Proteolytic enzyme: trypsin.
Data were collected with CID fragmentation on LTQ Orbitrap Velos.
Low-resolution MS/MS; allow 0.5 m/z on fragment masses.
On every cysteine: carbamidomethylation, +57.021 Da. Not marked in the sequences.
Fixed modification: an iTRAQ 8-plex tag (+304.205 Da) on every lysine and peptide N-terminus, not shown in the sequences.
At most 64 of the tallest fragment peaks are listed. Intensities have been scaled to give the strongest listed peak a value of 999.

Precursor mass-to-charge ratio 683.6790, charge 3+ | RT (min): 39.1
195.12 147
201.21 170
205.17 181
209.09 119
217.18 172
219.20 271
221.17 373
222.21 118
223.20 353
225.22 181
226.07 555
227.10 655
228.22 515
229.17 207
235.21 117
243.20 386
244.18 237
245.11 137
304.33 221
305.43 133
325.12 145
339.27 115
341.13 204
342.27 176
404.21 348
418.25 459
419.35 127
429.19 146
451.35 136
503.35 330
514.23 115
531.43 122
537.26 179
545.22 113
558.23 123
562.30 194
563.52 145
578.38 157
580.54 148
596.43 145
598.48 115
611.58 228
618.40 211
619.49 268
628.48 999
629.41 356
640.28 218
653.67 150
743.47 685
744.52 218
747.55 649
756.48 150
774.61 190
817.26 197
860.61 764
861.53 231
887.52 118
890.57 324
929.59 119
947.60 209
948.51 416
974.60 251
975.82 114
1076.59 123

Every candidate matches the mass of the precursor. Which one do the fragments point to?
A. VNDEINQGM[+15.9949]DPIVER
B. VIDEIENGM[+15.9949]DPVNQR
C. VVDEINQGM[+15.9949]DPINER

C fits best. Matched b and y ions per candidate: 2 for A, 2 for B and 13 for C.

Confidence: 0.99
Peak labels: 304.33 y(2), 418.25 y(3), 531.43 y(4), 628.48 y(5), 743.47 y(6), 890.57 y(7), 947.60 y(8), 503.35 b(2), 618.40 b(3), 747.55 b(4), 860.61 b(5), 974.60 b(6), 580.54 b(8) 2+, 419.35 y(3) M+1, 629.41 y(5) M+1, 744.52 y(6) M+1, 861.53 b(5) M+1